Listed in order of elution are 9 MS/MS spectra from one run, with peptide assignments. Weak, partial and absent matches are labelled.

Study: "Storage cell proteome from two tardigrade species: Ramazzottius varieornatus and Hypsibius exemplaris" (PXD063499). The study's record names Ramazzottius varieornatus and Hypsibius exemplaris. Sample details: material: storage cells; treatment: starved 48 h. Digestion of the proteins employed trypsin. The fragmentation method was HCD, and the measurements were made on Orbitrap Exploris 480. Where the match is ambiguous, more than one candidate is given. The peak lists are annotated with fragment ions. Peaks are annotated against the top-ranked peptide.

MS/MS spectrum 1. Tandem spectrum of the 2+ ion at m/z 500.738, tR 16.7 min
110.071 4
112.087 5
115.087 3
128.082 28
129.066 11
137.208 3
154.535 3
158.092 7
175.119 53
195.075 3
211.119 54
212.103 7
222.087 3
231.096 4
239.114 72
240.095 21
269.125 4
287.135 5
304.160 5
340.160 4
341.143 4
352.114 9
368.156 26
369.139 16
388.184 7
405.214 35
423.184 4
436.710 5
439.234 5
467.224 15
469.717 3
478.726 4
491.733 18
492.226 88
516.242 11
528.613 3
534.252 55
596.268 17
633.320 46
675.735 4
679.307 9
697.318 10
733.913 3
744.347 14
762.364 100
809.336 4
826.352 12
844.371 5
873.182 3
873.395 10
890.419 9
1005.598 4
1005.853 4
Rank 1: unassigned

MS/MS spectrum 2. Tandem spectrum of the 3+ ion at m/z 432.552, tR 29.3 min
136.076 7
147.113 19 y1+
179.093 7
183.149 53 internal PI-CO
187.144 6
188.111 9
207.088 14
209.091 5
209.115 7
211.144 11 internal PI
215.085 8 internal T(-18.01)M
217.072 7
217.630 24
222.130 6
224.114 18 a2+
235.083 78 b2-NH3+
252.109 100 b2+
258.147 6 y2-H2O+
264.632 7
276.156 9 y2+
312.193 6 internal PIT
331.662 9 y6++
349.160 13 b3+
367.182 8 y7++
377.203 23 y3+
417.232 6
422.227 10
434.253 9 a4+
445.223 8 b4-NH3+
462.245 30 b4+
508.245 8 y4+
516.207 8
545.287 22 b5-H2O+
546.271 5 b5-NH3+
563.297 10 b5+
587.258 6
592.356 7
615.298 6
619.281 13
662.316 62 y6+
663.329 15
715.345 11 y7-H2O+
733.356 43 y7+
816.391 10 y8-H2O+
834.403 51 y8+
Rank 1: NHPITAAT(-18.01)MTEK
Certainty: 0.85

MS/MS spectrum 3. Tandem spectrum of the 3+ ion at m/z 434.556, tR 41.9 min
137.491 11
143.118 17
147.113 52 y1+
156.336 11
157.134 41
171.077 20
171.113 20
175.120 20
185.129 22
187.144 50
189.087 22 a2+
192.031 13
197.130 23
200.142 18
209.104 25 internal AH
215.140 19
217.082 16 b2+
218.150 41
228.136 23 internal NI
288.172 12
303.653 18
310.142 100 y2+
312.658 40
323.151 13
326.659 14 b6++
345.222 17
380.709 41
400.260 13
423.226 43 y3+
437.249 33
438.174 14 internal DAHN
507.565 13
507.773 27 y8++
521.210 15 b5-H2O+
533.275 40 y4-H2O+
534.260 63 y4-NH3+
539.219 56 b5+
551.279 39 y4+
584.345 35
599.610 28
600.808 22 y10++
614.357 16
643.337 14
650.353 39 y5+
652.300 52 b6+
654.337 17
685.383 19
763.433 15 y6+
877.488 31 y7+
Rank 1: TDAHNIVQIM(+31.99)K
Certainty: 0.90

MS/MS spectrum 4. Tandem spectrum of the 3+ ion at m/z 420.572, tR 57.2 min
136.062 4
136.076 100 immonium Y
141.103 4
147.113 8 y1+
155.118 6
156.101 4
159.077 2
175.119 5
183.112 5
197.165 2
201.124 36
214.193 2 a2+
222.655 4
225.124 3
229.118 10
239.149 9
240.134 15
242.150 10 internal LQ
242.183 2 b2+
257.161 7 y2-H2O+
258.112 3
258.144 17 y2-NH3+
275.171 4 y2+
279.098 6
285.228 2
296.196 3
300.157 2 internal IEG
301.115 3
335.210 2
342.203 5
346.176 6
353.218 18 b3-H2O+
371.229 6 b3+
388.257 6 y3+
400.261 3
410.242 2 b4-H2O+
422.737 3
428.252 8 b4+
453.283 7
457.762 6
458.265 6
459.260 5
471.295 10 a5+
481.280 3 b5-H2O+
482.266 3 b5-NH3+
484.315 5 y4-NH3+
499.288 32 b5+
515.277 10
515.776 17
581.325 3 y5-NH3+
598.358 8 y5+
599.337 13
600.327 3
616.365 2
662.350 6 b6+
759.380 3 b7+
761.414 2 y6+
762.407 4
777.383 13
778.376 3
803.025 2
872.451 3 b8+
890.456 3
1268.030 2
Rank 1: KIEGAYD(-18.01)ILQK
Certainty: 0.80

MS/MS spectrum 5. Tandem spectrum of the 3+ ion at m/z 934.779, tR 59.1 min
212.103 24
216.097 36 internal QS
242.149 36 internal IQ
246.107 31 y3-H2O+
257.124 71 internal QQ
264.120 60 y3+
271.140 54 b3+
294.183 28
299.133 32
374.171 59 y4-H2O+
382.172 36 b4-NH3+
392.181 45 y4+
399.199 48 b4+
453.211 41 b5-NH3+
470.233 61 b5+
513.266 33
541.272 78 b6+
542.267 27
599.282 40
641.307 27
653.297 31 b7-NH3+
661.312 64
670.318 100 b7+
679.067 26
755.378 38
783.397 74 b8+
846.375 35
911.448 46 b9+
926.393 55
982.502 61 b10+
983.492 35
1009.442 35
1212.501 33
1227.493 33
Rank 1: AAQQAAEIQAAGGQQQSQSTGAQSIQTSG
Certainty: 0.90

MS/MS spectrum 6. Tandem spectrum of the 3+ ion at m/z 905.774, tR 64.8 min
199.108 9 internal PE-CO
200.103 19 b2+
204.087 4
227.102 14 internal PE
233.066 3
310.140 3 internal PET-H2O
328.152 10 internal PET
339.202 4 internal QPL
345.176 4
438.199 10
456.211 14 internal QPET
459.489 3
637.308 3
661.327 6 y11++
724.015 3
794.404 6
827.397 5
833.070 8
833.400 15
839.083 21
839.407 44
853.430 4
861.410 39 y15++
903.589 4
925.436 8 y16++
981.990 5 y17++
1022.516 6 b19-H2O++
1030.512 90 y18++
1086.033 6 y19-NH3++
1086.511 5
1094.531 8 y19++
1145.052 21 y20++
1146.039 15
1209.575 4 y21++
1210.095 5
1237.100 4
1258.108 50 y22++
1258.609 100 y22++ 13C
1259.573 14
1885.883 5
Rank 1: AQPETQPLQPSTDRPQLSSSEFDR isolated at M+1
Certainty: 0.90

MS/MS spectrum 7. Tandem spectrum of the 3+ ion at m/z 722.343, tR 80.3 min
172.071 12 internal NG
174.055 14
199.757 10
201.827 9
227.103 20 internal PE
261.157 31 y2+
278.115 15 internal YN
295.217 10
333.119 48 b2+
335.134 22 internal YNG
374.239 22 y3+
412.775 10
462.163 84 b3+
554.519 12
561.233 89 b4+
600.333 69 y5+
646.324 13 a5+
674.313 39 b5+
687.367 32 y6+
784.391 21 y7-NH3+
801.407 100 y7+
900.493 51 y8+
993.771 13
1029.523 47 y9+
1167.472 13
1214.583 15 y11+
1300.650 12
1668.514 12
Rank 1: NW(+31.99)EVIYNGQEVNSPEINK
Certainty: 0.90

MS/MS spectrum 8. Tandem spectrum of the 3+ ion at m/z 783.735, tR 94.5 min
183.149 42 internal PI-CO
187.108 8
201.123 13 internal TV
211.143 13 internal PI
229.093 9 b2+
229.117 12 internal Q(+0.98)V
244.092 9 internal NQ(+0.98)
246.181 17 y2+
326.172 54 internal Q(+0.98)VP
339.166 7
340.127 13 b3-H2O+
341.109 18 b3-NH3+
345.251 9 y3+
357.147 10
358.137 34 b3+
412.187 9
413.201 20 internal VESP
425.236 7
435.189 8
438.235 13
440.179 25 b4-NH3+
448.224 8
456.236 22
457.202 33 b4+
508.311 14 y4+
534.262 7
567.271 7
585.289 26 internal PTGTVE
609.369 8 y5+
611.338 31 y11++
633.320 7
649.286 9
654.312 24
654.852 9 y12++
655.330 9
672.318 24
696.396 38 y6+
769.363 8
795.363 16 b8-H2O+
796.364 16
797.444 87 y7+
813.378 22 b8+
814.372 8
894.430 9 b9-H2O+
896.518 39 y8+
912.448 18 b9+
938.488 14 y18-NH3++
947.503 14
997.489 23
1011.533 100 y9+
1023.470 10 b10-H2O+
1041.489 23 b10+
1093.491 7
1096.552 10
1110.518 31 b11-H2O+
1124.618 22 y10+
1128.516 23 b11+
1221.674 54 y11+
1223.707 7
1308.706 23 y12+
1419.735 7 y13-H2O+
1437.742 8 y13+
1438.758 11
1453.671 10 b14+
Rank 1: NNQ(+0.98)VPTGTVESPIDVTSTYVVK
Certainty: 0.40
Other contenders: N(+0.98)NQVPTGTVESPIDVTSTYVVK - 0.35; NN(+0.98)QVPTGTVESPIDVTSTYVVK - 0.25
The site of the modification is ambiguous.

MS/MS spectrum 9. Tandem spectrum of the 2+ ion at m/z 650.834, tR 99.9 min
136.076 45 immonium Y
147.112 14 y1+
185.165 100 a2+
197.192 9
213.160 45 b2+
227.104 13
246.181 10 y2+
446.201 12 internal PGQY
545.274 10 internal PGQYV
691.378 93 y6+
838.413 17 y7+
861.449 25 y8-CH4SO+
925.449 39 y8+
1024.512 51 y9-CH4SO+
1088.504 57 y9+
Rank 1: VIYSM(+15.99)PGQYVK
Certainty: 0.99